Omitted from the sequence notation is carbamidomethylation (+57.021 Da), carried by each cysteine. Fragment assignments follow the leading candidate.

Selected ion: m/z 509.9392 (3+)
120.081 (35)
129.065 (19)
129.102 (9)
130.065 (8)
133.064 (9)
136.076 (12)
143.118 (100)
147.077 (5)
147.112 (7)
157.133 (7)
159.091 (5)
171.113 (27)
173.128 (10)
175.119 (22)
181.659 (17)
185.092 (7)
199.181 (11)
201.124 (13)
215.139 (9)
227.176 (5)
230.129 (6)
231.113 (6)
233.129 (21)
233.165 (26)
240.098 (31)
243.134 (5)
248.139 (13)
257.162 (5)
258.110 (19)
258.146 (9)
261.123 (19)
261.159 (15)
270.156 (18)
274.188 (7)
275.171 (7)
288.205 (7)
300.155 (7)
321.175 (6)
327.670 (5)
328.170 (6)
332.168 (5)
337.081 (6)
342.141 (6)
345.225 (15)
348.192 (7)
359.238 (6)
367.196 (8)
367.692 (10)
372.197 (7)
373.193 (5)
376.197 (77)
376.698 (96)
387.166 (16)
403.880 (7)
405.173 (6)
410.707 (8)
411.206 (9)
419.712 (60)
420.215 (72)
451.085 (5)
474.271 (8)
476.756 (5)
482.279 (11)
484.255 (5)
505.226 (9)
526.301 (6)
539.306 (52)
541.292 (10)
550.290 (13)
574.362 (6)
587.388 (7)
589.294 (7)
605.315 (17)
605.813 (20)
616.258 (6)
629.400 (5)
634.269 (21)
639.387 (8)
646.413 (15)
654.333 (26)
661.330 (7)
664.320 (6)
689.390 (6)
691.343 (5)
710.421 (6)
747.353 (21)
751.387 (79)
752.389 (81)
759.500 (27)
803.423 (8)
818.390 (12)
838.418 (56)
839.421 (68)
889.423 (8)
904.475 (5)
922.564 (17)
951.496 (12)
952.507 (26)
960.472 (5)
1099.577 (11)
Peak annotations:
m/z 129.10: y1-H2O
m/z 147.11: y1
m/z 199.18: a2
m/z 227.18: b2
m/z 257.16: y2-H2O
m/z 258.15: y2-NH3
m/z 275.17: y2
m/z 505.23: y4
m/z 616.26: y5-H2O
m/z 634.27: y5
m/z 639.39: b7
m/z 710.42: b8
m/z 747.35: y6
m/z 818.39: y7
m/z 889.42: y8
m/z 960.47: y9
Candidate: LLAQAAAAALEDDQK
Match confidence: 90%
Formula: C65H110N18O24 | Monoisotopic mass: 1526.7940 Da | Backbone bonds with an ion: 9 of 14 | Source protein: Possible secreted protein (Rv0394c, P95202) | Position in protein: 90-104 | Residues whose order the peaks leave open: A3-A6
Further peaks fit a co-eluting peptide: GLEQFLSPDGHAVR/3 at m/z 509.26, with b2 171.11, y1 175.12, y2 274.19, b3 300.16, y3 345.23, y5 539.31, y6 654.33, y7 751.39, y8 838.42, y9 951.50

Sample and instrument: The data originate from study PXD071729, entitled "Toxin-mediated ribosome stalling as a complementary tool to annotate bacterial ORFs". The sample analysed here came from Mycobacterium tuberculosis H37Rv. Digestion protease: trypsin. Note that the instrument was Orbitrap Eclipse.